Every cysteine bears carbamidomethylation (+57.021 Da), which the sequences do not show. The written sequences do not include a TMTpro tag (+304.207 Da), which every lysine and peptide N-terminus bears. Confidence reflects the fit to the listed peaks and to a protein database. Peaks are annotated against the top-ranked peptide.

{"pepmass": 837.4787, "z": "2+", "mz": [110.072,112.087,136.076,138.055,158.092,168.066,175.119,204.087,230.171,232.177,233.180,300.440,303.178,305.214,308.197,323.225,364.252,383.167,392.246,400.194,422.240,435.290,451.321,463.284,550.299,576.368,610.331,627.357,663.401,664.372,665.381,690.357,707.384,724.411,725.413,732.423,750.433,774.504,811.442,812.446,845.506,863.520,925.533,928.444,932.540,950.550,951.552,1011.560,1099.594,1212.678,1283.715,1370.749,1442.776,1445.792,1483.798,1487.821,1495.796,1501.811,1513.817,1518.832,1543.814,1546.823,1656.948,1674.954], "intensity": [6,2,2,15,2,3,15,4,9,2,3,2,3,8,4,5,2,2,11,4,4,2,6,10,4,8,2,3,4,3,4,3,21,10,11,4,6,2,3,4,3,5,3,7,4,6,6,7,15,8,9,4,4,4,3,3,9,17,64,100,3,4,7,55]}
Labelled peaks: y1 = 175.119, y2 = 303.178, y5 = 627.357, y6 = 724.411, y7 = 811.442, y9 = 1011.560, b1 = 392.246, b2 = 463.284, b3 = 576.368, b4 = 663.401, b5 = 750.433, b6 = 863.520, b7 = 950.550, y1-NH3 = 158.092, y3-NH3 = 400.194, y5-NH3 = 610.331, y6-NH3 = 707.384, b5-H2O = 732.423, b6-H2O = 845.506, b7-H2O = 932.540, a1 = 364.252, a2 = 435.290, int(PPI) = 308.197, int(PPIN) = 422.240, int(PPINQ) = 550.299, imm R-NH3 = 112.087, whole tag = 305.214, b7 iso1 = 951.552
Proposed sequence: SALSSLSPPINQR
How sure: very strong, 99%
PTMs: only the fixed ones; Formula: C66[13C]7H125N19[15N]2O23; Calculated mass: 1672.9433 Da; Intensity explained: 29%; Cleavages seen: 10 of 12; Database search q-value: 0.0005

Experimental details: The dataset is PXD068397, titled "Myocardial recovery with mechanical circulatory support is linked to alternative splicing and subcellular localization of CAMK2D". Organism(s): Homo sapiens. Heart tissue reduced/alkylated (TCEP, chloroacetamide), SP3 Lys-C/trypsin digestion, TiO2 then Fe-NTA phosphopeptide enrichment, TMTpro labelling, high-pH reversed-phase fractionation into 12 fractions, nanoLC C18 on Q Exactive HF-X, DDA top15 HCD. Proteins were cut into peptides with trypsin. Instrument = Q Exactive HF-X. Note that fragments of known charge are reported as if singly charged.